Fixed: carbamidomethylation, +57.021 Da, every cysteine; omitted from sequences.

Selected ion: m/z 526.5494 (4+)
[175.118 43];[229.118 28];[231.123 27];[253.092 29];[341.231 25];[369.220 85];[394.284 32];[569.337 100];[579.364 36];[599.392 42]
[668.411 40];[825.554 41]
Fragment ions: 175.118 -> y1; 369.220 -> y3; 579.364 -> y5; 341.231 -> b3; 569.337 -> b5; 668.411 -> b6; 229.118 -> internal LD; 253.092 -> internal HD
Possible sequences:
1) RALLDVLDTKHDFPLPPR | 0.90
PTMs: none; Precursor mass error: +2.3 ppm; Explained intensity: 73%; Bond coverage: 6 of 17; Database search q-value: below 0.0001; Organism: Caulobacter vibrioides; Neutral mass: 2102.168 Da

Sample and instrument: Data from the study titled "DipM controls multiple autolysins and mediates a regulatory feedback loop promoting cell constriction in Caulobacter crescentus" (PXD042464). Biological source: Caulobacter vibrioides. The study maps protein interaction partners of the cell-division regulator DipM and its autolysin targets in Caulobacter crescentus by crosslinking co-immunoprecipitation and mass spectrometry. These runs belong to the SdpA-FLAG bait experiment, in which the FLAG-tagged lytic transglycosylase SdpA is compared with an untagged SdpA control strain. Sample conditions: strain: NA1000 derivative; material: cells; extract: anti-FLAG co-immunoprecipitation after formaldehyde crosslinking. The digest was prepared with trypsin. MS/MS on Q Exactive Plus, fragmentation by HCD.